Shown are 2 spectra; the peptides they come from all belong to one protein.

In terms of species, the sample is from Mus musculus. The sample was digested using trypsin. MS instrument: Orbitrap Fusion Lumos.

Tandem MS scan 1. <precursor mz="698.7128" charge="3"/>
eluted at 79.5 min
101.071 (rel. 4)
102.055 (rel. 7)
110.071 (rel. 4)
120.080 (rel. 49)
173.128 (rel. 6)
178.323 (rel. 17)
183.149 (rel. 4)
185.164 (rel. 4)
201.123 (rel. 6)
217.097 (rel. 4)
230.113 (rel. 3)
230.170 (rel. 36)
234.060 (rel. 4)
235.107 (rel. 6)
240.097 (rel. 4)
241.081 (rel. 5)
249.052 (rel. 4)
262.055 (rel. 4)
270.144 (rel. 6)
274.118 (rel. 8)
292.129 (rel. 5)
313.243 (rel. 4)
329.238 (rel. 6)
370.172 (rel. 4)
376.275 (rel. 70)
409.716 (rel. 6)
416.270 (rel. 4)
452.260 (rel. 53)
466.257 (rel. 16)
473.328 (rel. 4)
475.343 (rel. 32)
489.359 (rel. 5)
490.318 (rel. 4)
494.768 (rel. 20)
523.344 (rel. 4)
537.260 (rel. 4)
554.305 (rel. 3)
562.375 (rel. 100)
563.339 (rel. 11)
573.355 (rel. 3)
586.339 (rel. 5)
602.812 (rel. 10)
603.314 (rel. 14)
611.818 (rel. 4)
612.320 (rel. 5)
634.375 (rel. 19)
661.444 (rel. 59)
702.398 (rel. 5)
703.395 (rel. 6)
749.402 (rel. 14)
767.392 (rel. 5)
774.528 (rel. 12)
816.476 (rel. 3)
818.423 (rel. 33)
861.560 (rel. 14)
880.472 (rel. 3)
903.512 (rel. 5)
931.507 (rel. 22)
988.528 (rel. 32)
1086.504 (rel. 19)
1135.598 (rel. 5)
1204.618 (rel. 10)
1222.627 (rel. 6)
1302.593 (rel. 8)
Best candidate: [TMT6plex]-VSFADS[Phospho]LGFSLVSVK[TMT6plex] [0.99]
Fragment assignments: immonium F at 120.080; internal-SL-CO at 173.128; internal-SL at 201.123; internal-SF-H2O at 217.097; whole tag at 230.170; internal-SF at 235.107; internal-GFS-H2O at 274.118; internal-GFS at 292.129; b1 at 329.238; y1 at 376.275; b2 at 416.270; y2 at 475.343; y3 at 562.375; b3 at 563.339; b4 at 634.375; y4 at 661.444; b5 at 749.402; y5 at 774.528; b6-H3PO4 at 818.423; y6 at 861.560; b7-H3PO4 at 931.507; b8-H3PO4 at 988.528; b8 at 1086.504; b9-H3PO4 at 1135.598; b10-H3PO4 at 1222.627; b10-H2O at 1302.593

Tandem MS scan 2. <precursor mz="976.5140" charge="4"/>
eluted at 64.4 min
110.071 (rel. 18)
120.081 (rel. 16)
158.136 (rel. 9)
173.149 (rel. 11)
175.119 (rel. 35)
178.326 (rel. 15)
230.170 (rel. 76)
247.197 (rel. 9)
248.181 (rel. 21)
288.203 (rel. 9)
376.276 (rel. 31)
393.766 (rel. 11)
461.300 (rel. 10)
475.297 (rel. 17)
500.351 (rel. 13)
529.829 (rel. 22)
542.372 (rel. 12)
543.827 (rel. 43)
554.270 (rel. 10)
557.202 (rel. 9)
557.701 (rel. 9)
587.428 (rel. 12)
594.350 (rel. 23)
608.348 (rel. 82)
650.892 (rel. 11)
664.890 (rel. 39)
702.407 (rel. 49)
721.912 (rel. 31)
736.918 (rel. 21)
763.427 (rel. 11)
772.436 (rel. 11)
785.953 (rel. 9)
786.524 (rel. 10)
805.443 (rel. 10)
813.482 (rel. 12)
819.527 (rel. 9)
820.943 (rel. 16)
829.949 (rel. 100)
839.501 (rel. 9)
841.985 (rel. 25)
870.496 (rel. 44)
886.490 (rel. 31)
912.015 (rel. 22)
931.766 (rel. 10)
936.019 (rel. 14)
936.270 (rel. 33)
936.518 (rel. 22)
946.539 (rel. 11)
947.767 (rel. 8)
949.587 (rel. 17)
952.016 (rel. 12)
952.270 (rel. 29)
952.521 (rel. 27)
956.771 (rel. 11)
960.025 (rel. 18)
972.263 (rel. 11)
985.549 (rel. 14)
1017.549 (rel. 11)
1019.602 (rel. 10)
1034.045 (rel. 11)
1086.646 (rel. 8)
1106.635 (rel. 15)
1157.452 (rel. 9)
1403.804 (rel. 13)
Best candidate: [TMT6plex]-K[TMT6plex]QAYHEINTDLFM[Oxidation]GPLS[Phospho]PSLSAESSLK[TMT6plex]R [0.99]
Fragment assignments: immonium H at 110.071; immonium F at 120.081; y1 at 175.119; whole tag at 230.170; b3(2+) at 393.766; b4(2+) at 475.297; b5(2+) at 543.827; b1 at 587.428; b6(2+) at 608.348; b7(2+) at 664.890; y11(2+) at 702.407; b8(2+) at 721.912; y12-H3PO4(2+) at 736.918; b9-H2O(2+) at 763.427; b9(2+) at 772.436; b3 at 786.524; y5 at 819.527; b10-H2O(2+) at 820.943; b10(2+) at 829.949; y14-H3PO4(2+) at 841.985; y15-H3PO4(2+) at 870.496; b11(2+) at 886.490; b4 at 949.587; prec-H3PO4(4+) at 952.016; prec-H3PO4(4+) M+1 at 952.270; prec-H3PO4(4+) M+2 at 952.521; b12(2+) at 960.025; prec-NH3(4+) at 972.263; y17-H3PO4(2+) at 1017.549; y7 at 1019.602; b5 at 1086.646; y8 at 1106.635; y11 at 1403.804

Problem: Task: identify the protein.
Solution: Protein phosphatase 1 regulatory subunit 3A (Ppp1r3a, Q99MR9).

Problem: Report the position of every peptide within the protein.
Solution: VSFADSLGFSLVSVK (66-80), KQAYHEINTDLFMGPLSPSLSAESSLKR (356-383).

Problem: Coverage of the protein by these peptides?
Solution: Coverage = 43/1089 residues = 4%.